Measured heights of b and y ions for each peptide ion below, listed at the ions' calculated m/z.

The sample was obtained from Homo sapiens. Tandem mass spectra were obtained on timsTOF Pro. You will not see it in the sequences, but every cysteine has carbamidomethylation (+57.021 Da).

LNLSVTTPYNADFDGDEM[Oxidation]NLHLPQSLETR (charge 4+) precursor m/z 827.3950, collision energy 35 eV
341.218	814	b3
527.319	83	b5
729.414	509	b7
792.396	92	y13^2
830.437	166	y7
849.909	749	y14^2
878.420	666	y15^2
935.934	426	y16^2
943.521	638	y8
1066.981	546	y18^2
1102.500	999	y19^2

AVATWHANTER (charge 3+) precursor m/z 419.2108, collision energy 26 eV
364.178	831	y6^2
457.217	655	y7^2
507.741	730	y8^2
519.252	210	y4
543.260	999	y9^2
590.289	663	y5
727.348	663	y6
737.373	604	b7
913.427	470	y7
1014.475	453	y8

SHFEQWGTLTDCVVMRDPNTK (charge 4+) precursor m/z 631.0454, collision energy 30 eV
225.098	639	b2
248.160	429	y2
372.167	249	b3
436.688	283	b7^2
459.256	656	y4
480.750	561	y8^2
501.209	647	b4
530.284	558	y9^2
574.283	566	y5
594.278	232	b10^2
610.300	519	y10^2
629.268	755	b5
667.813	716	y11^2
718.337	999	y12^2
730.384	163	y6
774.879	840	y13^2
781.341	352	b13^2
815.347	94	b6
825.403	802	y14^2
853.914	364	y15^2
861.425	326	y7
872.369	407	b7
946.953	171	y16^2
960.493	347	y8
973.416	236	b8
974.446	257	b16^2
1059.562	163	y9
1137.507	253	b19^2
1219.592	219	y10
1435.667	223	y12

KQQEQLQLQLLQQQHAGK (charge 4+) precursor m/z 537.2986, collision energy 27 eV
275.171	598	y3
412.230	589	y4
514.262	606	b4
632.362	999	y11^2
642.321	658	b5
668.347	504	y6
755.405	845	b6
796.406	709	y7
909.490	222	y8
996.547	504	b8
1022.574	615	y9

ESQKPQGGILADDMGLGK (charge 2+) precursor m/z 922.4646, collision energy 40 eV
345.140	726	b3
620.307	895	y6
755.368	597	b7
806.371	571	y8
925.474	428	b9
1038.558	636	b10
1089.561	285	y11
1146.582	285	y12
1339.649	999	b13

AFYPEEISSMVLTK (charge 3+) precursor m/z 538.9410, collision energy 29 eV
248.160	456	y2
361.245	563	y3
382.176	295	b3
460.313	362	y4
591.353	369	y5
608.271	295	b5
617.323	811	y11^2
678.385	999	y6
737.314	952	b6
765.417	409	y7
850.398	496	b7
878.502	804	y8
1007.544	221	y9
1024.462	537	b9

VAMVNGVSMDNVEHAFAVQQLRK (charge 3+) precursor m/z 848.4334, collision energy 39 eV
302.153	508	b3
303.214	720	y2
401.222	802	b4
515.265	647	b5
572.286	639	b6
599.346	770	y10^2
671.354	467	b7
672.415	590	y5
771.484	262	y6
827.937	770	y14^2
842.521	475	y7
851.390	459	b16^2
936.973	655	y16^2
986.507	672	y17^2
1015.018	647	y18^2
1072.039	581	y19^2
1121.573	679	y20^2
1187.094	999	y21^2

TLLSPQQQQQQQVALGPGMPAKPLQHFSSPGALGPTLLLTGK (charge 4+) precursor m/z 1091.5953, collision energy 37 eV
328.223	285	b3
415.255	999	b4
418.266	367	y4
512.308	224	b5
640.366	112	b6
745.482	489	y7
768.425	326	b7
779.946	138	y16^2
842.535	265	y8
848.475	413	y17^2
896.484	285	b8
899.556	341	y9
1012.640	107	y10
1024.542	265	b9
1152.601	199	b10
1165.665	438	y23^2
1237.751	107	y13
1259.696	214	y25^2
1308.223	500	y26^2
1393.275	296	y28^2
1428.794	443	y29^2

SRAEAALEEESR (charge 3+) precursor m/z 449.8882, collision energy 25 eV
244.140	238	b2
262.151	324	y2
315.178	247	b3
391.194	177	y3
444.220	195	b4
515.257	371	b5
517.243	179	y9^2
520.236	197	y4
586.294	999	b6
587.273	258	b11^2
649.279	449	y5
699.378	159	b7
762.363	224	y6
828.421	140	b8
833.400	168	y7
957.464	163	b9

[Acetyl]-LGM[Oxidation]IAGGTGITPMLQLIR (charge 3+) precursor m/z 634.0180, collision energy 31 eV
288.203	496	y2
401.287	999	y3
486.289	965	y8^2
642.430	375	y5
870.523	74	y7
929.476	523	b10
971.571	67	y8
1030.524	215	b11
1258.617	630	b13

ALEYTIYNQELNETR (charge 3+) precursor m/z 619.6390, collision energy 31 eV
276.167	643	y2
314.171	440	b3
405.209	622	y3
477.234	356	b4
502.244	685	y8^2
519.252	818	y4
578.282	601	b5
632.336	852	y5
640.318	503	y10^2
691.366	461	b6
761.379	999	y6
772.373	692	y12^2
854.429	454	b7
889.437	545	y7
968.472	384	b8
1003.480	210	y8
1096.531	70	b9
1166.544	552	y9